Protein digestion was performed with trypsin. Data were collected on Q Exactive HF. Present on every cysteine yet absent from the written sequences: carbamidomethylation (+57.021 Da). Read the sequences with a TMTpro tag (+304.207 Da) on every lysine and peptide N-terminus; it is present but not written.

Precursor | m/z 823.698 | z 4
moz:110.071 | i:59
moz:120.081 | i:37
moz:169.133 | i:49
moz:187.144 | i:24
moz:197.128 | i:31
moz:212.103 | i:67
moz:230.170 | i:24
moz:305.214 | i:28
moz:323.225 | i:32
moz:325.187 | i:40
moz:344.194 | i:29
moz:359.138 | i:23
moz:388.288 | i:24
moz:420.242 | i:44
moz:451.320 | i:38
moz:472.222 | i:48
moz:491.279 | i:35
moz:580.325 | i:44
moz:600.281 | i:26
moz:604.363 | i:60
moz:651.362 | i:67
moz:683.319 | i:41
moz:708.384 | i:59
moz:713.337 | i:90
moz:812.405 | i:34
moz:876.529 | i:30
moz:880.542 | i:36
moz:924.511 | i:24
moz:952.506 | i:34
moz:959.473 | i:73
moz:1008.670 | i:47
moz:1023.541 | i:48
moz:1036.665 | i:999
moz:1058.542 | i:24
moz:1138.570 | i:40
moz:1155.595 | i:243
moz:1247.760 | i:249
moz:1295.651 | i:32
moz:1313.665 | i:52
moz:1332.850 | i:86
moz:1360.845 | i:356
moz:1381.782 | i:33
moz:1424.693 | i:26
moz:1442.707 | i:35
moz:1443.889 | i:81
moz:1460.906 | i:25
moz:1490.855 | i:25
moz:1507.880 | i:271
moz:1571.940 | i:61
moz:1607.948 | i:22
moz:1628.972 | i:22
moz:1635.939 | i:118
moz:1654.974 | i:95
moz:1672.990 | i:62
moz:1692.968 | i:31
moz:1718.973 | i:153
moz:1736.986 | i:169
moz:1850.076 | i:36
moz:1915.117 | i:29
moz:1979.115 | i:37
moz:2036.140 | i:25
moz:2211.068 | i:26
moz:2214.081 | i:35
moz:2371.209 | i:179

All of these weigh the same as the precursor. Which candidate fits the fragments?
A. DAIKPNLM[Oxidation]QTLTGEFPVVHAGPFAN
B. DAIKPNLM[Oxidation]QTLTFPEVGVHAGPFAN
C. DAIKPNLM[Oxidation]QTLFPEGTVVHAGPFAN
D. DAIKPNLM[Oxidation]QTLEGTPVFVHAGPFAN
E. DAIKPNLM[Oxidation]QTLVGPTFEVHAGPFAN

The answer is D. Count of matched b and y ions: 14 for A, 13 for B, 14 for C, 19 for D and 13 for E.

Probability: 99%
Assignments:
110.071  H immonium
120.081  F immonium
169.133  internal-PV-CO
197.128  internal-PV
212.103  internal-PN
305.214  cleaved tag
325.187  internal-PNL
344.194  internal-PVF
420.242  b1
472.222  internal-PNLM[Oxidation]
491.279  b2
580.325  internal-PVFVH
600.281  internal-PNLM[Oxidation]Q
604.363  b3
651.362  internal-PVFVHA
713.337  y7
812.405  y8
959.473  y9
1008.670  a4
1036.665  b4
1058.542  y10
1138.570  y11-NH3
1155.595  y11
1247.760  b6
1295.651  y13-H2O
1313.665  y13
1332.850  a7
1360.845  b7
1424.693  y14-H2O
1442.707  y14
1443.889  b8-CH4SO
1490.855  b8-NH3
1507.880  b8
1571.940  b9-CH4SO
1607.948  a9
1635.939  b9
1672.990  b10-CH4SO
1718.973  b10-H2O
1736.986  b10
1850.076  b11
1915.117  b12-CH4SO
1979.115  b12
2036.140  b13